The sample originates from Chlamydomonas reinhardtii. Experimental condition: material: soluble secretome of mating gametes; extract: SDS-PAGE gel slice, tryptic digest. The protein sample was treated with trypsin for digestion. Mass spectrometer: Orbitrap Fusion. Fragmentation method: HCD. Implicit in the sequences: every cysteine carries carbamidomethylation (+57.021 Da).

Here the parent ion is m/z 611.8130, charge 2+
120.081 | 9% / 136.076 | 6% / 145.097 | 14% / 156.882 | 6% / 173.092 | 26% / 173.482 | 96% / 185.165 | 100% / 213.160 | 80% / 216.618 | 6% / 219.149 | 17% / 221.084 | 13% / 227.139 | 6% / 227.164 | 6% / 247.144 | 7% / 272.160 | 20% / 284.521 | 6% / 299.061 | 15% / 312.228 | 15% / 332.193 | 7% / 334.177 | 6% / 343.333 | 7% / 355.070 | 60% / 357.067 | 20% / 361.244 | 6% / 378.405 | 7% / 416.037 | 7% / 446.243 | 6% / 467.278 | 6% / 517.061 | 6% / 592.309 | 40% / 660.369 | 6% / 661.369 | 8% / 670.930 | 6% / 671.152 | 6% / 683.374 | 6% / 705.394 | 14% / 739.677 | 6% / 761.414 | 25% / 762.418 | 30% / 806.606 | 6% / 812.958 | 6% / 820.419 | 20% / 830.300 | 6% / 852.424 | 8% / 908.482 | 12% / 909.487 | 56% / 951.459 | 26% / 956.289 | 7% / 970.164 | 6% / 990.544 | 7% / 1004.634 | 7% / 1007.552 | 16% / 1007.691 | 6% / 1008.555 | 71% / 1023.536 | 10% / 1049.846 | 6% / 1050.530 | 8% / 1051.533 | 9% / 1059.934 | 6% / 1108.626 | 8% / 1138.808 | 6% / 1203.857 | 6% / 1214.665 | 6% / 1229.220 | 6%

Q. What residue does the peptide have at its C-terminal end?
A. K = lysine.

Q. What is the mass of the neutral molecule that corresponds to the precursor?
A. 1221.611 Da, i.e. (m/z − 1.00728) × 2.

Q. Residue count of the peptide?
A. Residues: 12.

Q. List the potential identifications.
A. TAVMDIPYGGAK (confidence 0.99)

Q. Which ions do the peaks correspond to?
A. y6 = 592.309, y9 = 951.459, b2 = 173.092, b3 = 272.160, y8 = 820.419, y7 = 705.394, a2 = 145.097, y10 iso1 = 1051.533, y10 = 1050.530, y4 = 332.193, immonium Y = 136.076
Apparently also in the isolation window: IVVFTNQGTIK, charge 2, m/z 610.36; its peaks: b2 = 213.160, b3 = 312.228, y3 = 361.244, y6 = 660.369, y7 = 761.414, y8 = 908.482, y9 = 1007.552